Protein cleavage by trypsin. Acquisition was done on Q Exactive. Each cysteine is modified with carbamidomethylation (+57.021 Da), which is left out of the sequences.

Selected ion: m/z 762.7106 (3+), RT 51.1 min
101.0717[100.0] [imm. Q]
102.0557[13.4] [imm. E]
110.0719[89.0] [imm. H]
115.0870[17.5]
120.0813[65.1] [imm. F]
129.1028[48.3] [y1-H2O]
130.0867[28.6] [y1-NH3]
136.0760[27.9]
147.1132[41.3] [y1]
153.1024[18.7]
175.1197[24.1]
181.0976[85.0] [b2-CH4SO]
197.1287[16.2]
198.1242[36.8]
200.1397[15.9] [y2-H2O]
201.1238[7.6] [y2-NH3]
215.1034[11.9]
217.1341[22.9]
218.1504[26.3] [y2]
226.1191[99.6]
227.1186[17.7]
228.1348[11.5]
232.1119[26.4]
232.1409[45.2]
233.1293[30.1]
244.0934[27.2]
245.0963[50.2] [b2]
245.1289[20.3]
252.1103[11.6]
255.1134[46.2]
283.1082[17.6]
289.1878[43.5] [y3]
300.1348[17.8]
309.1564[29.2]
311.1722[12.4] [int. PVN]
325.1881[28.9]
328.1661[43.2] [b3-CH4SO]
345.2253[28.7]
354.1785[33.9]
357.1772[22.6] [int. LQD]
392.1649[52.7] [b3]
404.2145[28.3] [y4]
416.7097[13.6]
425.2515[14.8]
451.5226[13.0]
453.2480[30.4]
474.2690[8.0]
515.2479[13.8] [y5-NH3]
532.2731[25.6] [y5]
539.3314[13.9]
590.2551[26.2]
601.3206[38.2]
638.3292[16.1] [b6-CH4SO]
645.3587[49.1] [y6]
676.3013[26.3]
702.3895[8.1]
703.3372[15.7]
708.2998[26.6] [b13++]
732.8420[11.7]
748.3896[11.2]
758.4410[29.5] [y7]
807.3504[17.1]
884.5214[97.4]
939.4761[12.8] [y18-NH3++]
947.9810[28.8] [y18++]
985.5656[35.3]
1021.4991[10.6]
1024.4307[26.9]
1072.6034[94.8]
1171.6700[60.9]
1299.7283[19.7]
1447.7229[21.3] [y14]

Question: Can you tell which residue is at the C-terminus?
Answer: It is lysine (K).

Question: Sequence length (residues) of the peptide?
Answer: Length: 21 residues.

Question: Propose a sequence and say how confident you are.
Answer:
  M[Oxidation]PFPVNHGTSSEDLLLQDAAK (99%)